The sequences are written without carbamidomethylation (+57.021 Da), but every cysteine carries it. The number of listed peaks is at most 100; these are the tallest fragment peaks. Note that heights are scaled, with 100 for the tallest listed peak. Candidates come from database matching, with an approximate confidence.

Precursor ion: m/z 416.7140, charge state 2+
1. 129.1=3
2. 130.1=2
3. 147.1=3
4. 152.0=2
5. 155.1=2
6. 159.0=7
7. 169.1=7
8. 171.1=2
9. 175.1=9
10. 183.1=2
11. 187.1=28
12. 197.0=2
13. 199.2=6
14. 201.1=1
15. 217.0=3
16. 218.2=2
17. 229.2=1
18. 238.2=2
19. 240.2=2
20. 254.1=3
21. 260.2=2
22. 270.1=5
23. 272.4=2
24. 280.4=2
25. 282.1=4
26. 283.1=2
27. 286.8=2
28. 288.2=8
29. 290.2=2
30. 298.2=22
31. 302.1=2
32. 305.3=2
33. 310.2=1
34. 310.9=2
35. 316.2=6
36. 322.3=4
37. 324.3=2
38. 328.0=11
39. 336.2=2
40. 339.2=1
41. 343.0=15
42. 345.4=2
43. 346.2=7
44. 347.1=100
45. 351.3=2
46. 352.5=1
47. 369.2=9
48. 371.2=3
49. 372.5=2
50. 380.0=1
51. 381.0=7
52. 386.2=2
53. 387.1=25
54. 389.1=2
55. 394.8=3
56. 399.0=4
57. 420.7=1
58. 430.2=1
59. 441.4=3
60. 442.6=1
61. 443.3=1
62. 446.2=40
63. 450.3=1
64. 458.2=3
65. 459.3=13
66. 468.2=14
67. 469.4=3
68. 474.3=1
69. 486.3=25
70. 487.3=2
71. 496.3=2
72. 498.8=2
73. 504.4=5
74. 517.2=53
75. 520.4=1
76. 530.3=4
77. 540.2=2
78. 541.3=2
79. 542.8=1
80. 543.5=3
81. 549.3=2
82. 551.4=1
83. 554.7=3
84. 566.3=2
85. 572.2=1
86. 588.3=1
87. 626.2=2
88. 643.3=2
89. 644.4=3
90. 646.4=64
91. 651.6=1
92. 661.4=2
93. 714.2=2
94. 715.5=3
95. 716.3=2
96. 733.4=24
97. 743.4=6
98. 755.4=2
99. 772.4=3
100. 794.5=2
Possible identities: {"VSEAVGDR": 0.99}
Modified residues: none | Formula: C33H57N11O14 | Calculated mass: 831.4086 Da | Mass error: +5.8 ppm | Intensity explained: 66% | Bonds covered: 6 of 7 | Precursor neutral mass: 831.413 Da | Residues whose order the peaks leave open: G6-D7
Ion assignments: y3 = 347.1, y6 = 646.4, y5 = 517.2, y4 = 446.2, b2 = 187.1, b5 = 486.3, b4 = 387.1, y7 = 733.4, b3-H2O = 298.2, b5-H2O = 468.2, y1 = 175.1, b4-H2O = 369.2, a3 = 288.2, b2-H2O = 169.1, a2 = 159.0, b3 = 316.2, a5 = 458.2, b5+i = 487.3

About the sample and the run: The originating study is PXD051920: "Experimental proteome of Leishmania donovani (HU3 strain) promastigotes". Material from Leishmania donovani was analysed. Experimental condition: strain: HU3; material: promastigote cells; time: mid-logarithmic growth phase; medium: RPMI with 10% fetal bovine serum and hemin. The digest was prepared with trypsin. The instrument in this experiment was LTQ Orbitrap Velos. Fragment tolerance: 0.5 m/z.